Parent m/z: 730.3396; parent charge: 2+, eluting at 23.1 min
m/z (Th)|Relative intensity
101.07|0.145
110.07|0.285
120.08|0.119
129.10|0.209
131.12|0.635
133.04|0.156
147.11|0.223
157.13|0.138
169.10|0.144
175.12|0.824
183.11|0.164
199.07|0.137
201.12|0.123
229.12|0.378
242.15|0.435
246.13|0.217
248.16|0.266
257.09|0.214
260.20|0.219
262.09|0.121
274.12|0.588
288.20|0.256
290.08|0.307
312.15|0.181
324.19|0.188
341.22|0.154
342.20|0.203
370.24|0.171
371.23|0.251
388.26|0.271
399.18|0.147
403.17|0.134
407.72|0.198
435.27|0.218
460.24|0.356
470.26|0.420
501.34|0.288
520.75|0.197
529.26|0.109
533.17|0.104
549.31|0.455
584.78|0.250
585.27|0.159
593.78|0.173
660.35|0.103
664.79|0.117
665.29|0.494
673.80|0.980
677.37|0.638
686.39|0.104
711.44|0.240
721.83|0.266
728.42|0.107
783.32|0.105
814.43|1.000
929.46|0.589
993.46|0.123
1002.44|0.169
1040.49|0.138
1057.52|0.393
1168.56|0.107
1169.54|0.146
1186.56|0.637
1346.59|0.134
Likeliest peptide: IC[Carbamidomethyl]EQDHQNFLR
P(correct): 99%
Precursor mass error: -1.9 ppm
Share of listed intensity explained: 61%
Cleavages seen: 10 of 10
Protein: Heat shock protein 105 kDa (HSPH1, Q92598)
Organism: Homo sapiens
Measured neutral mass: 1458.665 Da
Fragment ions: 175.12 y1; 288.20 y2; 435.27 y3; 549.31 y4; 677.37 y5; 814.43 y6; 407.72 y6^2+; 929.46 y7; 1057.52 y8; 529.26 y8^2+; 1186.56 y9; 593.78 y9^2+; 1346.59 y10; 673.80 y10^2+; 274.12 b2; 403.17 b3; 783.32 b6; 660.35 y5-NH3; 1040.49 y8-NH3; 520.75 y8-NH3^2+; 1168.56 y9-H2O; 1169.54 y9-NH3; 584.78 y9-H2O^2+; 585.27 y9-NH3^2+; 664.79 y10-H2O^2+; 665.29 y10-NH3^2+; 246.13 a2; 721.83 p-NH3^2+; 262.09 int C[Carbamidomethyl]E-CO; 290.08 int C[Carbamidomethyl]E; 101.07 imm. Q; 110.07 imm. H; 120.08 imm. F; 133.04 imm. C(cam)

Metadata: The analysed material came from Homo sapiens. Chromosome-centric human proteome profiling (chromosomes 1, 8 and 20) of two hepatocellular carcinoma cell lines, MHCC97H and HCCLM3. Each cell line lysate was digested, fractionated into 24 reversed-phase fractions and analysed in two technical replicates. Conditions of this sample: run type: fraction series; strain: HCCLM3; material: cells; health: hepatocellular carcinoma; method: Q Exactive, data-dependent LC-MS/MS. Precursor fragmentation: HCD.